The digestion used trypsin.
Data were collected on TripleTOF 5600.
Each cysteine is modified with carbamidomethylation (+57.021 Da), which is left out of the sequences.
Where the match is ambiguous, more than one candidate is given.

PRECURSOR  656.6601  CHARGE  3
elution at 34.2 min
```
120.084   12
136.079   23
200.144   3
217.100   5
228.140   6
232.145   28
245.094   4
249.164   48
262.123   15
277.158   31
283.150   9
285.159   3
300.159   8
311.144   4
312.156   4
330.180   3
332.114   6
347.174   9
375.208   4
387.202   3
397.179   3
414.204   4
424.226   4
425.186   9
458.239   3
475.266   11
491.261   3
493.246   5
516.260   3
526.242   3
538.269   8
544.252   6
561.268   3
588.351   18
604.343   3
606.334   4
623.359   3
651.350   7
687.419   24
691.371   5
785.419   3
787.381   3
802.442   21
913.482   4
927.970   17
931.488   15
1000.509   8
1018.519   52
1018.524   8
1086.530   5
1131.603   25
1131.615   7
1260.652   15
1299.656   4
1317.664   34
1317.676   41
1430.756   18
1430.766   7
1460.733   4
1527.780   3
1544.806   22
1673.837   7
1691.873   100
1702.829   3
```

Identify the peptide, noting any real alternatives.
IYFNLGEISEDVLKDGR
Assignment confidence: very strong, 99%

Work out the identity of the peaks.
y2 = 232.145; y3 = 347.174; y4 = 475.266; y5 = 588.351; y6 = 687.419; y7 = 802.442; y8 = 931.488; y9 = 1018.519; y10 = 1131.603; y11 = 1260.652; y12 = 1317.664; y13 = 1430.756; y14 = 1544.806; y15 = 1691.873; y16(2+) = 927.970; b2 = 277.158; b3 = 424.226; b4 = 538.269; b5 = 651.350; y4-17 = 458.239; y7-17 = 785.419; y8-18 = 913.482; y9-18 = 1000.509; y12-18 = 1299.656; y14-17 = 1527.780; y15-18 = 1673.837; a2 = 249.164; a5 = 623.359; internal-NL-28 = 200.144; internal-NL = 228.140; internal-FN = 262.123; internal-YF-28 = 283.150; internal-NLG = 285.159; internal-LGE = 300.159; internal-YF = 311.144; internal-SED = 332.114; internal-FNL = 375.208; internal-NLGE = 414.204; internal-YFN = 425.186; imm(F) = 120.084; imm(Y) = 136.079